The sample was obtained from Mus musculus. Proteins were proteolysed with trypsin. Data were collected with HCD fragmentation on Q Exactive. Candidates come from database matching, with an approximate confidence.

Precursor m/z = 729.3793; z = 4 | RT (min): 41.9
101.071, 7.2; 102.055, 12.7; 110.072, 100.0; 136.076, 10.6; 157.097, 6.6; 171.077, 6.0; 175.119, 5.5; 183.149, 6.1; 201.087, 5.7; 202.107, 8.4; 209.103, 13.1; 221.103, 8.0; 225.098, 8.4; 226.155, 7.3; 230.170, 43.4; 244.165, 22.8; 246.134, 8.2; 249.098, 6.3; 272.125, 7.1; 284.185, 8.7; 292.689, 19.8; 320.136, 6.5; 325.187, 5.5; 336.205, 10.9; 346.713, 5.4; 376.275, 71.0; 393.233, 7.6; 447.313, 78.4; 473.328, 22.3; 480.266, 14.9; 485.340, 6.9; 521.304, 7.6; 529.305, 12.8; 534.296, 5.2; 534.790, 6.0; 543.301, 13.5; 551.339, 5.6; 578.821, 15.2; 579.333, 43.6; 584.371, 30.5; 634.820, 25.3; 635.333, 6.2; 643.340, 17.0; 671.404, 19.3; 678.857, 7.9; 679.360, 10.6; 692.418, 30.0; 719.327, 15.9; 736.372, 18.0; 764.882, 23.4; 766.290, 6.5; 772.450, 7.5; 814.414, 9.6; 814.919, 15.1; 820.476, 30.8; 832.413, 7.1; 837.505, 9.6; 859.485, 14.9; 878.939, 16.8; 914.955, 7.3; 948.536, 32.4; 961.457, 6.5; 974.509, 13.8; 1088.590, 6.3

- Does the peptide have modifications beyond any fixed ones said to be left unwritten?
  Yes. Reportable: a TMT 6/10/11-plex tag on the N-terminus and a TMT 6/10/11-plex tag on K23.

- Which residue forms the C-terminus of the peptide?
  Lysine, written K.

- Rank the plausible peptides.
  {"(tmt)-YSVLQQHAEADGVEALDSTSHAK(tmt)": "99%"}

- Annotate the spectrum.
  101.071: Q immonium | 102.055: E immonium | 110.072: H immonium | 136.076: Y immonium | 157.097: int. GV | 201.087: int. AE | 209.103: int. HA | 225.098: int. SH | 230.170: whole tag | 272.125: int. AEA | 292.689: y_3^2 | 336.205: y_4^2 | 376.275: y_1 | 393.233: b_1 | 447.313: y_2 | 480.266: b_2 | 534.296: b_7-H2O^2 | 534.790: b_7-NH3^2 | 543.301: b_7^2 | 551.339: a_3 | 578.821: b_8^2 | 579.333: b_3 | 584.371: y_3 | 634.820: b_9-NH3^2 | 635.333: y_10-H2O^2 | 643.340: b_9^2 | 671.404: y_4 | 678.857: b_10^2 | 679.360: b_10^2 13C | 692.418: b_4 | 736.372: b_11^2 | 764.882: b_12^2 | 772.450: y_5 | 814.414: b_13^2 | 814.919: b_13^2 13C | 820.476: b_5 | 859.485: y_6 | 878.939: b_14^2 | 948.536: b_6 | 974.509: y_7

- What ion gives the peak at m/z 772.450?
  The identity of the m/z 772.450 peak is y_5: the last 5 residues (TSHAK), charge 1+.

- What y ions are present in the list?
  y1, y2, y3, y4, y5, y6 and y7.

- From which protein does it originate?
  Sortilin (Sort1, Q6PHU5), residues 790 to 812.